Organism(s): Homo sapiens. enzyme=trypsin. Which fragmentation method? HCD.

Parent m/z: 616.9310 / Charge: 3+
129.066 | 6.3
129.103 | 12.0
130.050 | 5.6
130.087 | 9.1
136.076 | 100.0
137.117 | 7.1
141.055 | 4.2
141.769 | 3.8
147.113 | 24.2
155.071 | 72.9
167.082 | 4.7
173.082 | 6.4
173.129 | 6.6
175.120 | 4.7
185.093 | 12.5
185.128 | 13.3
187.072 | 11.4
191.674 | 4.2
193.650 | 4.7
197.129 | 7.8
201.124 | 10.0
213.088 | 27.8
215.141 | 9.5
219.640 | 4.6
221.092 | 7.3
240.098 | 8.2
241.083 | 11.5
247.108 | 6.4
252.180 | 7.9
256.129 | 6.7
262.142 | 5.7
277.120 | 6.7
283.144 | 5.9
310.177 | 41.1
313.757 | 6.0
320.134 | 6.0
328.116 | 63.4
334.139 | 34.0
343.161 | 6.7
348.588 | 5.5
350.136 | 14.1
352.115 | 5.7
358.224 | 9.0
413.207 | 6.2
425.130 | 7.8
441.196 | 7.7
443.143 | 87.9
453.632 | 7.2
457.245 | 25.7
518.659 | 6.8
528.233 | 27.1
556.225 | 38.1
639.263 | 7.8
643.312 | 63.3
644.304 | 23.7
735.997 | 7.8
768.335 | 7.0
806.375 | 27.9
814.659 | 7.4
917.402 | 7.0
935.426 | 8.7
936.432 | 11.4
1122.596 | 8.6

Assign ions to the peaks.
* 147.113 = y(1)+
* 310.177 = y(2)+
* 457.245 = y(3)+
* 643.312 = y(5)+
* 806.375 = y(6)+
* 935.426 = y(7)+
* 213.088 = b(2)+
* 328.116 = b(3)+
* 443.143 = b(4)+
* 556.225 = b(5)+
* 129.103 = y(1)-H2O+
* 130.087 = y(1)-NH3+
* 917.402 = y(7)-H2O+
* 425.130 = b(4)-H2O+
* 639.263 = b(6)-H2O+
* 185.093 = a(2)+
* 528.233 = a(5)+
* 187.072 = GE internal
* 197.129 = IT-H2O internal
* 215.141 = IT internal
* 221.092 = YG internal
* 277.120 = EF internal
* 334.139 = GEF internal
* 350.136 = EYG internal
* 136.076 = immonium Y

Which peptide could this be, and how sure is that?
{"N[+0.9840]PDDITQEEYGEFYK": "secure, 99%"}

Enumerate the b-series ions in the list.
b2, b3, b4 and b5.

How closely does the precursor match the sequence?
m/z calculated: 616.9319. Resulting error: -1.4 ppm.